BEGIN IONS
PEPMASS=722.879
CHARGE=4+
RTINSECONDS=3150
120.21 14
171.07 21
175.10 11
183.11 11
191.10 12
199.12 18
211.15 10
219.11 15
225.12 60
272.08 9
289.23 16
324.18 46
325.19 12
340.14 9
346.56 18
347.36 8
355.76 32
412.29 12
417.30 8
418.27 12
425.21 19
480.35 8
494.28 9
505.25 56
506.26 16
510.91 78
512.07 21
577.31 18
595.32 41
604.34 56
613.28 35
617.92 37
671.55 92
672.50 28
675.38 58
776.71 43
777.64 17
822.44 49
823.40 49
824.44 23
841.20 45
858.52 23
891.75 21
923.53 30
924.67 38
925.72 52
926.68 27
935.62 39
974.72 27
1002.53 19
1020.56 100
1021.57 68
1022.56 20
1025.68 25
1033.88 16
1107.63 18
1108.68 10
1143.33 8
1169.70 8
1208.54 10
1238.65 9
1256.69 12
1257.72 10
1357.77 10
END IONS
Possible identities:
- SHVTSTPIPRPPAPLETSPTFAVSENR	near certain, 99%
Calculated monoisotopic mass: 2887.4828 Da
Intensity explained: 67%
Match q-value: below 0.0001
Source protein: KN motif and ankyrin repeat domains 1 (Kank1, E9Q238)
Measured neutral mass: 2887.487 Da
Order not fixed by the main ion series: S1-H2, S5-T6, P9-P11, P12-A13
Annotated peaks:
1020.56 y9
671.55 b13^2
510.91 y9^2
1021.57 y9 isotope
225.12 b2
675.38 y6
505.25 y4
604.34 y5
822.44 y7
324.18 b3
841.20 b16^2
776.71 b15^2
595.32 b6-18
613.28 b6
355.76 b7^2
923.53 y8
974.72 b19-18^2
858.52 y16^2
891.75 b17^2
1002.53 y9-18
425.21 b4
1107.63 y10 or b21^2
506.26 y4 isotope
1033.88 y19^2 or b20^2
289.23 y2
120.21 F immonium
412.29 b8^2
418.27 y3
175.10 y1
1208.54 y11
1357.77 b26^2
272.08 y2-17
494.28 b5-18
480.35 b14^3
1143.33 b22^2

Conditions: The sample derives from Mus musculus. The proteins underwent trypsin digestion. MS instrument: Orbitrap Fusion | fragmentation: HCD. Fragment m/z values are accurate only to about 0.5.